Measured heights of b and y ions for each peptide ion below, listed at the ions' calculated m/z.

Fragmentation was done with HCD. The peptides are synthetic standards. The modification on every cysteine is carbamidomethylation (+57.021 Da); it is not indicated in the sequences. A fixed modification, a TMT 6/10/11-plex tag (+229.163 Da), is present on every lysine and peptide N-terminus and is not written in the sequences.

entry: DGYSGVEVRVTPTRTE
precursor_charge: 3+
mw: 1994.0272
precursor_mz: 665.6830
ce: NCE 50
mass_to_charge: [148.060, 249.108, 302.158, 345.197, 402.219, 405.209, 480.267, 506.257, 529.801, 565.282, 596.812, 603.310, 646.346, 652.314, 696.870, 704.357, 709.335, 803.426, 808.404, 825.926, 937.446, 1036.515]
intensity: [32, 26, 4, 54, 59, 10, 1, 7, 9, 48, 14, 31, 1, 39, 2, 15, 100, 13, 25, 2, 23, 4]
label: ["y_1", "y_2", "y_5++", "b_1", "b_2", "y_3", "y_8++", "y_4", "y_9++", "b_3", "b_9++", "y_5", "b_10++", "b_4", "b_11++", "y_6", "b_5", "y_7", "b_6", "y_15++", "b_7", "b_8"]

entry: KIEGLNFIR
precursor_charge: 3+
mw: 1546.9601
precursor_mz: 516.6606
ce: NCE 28
mass_to_charge: [175.119, 288.203, 294.218, 350.760, 415.281, 435.271, 443.792, 500.334, 549.314, 557.355, 630.889, 687.431, 719.420, 848.462, 961.547]
intensity: [100, 4, 32, 14, 40, 2, 10, 24, 3, 83, 67, 32, 14, 5, 6]
label: ["y_1", "y_2", "b_1++", "b_2++", "b_3++", "y_3", "b_4++", "b_5++", "y_4", "b_6++", "b_7++", "b_8++", "y_6", "y_7", "y_8"]

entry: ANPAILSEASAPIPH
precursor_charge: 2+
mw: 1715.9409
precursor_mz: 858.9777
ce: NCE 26
mass_to_charge: [156.077, 253.130, 301.207, 415.250, 463.266, 534.303, 583.340, 621.336, 692.373, 696.424, 809.508, 896.540, 908.447, 1025.583, 1096.620, 1183.652, 1254.689, 1302.705, 1351.742, 1416.748, 1464.826, 1561.879]
intensity: [32, 100, 5, 7, 14, 3, 8, 2, 2, 11, 9, 3, 1, 6, 6, 6, 21, 2, 3, 1, 31, 5]
label: ["y_1", "y_2", "b_1", "b_2", "y_4", "y_5", "b_4", "y_6", "y_7", "b_5", "b_6", "b_7", "y_9", "b_8", "b_9", "b_10", "b_11", "y_13", "b_12", "y_14", "b_13", "b_14"]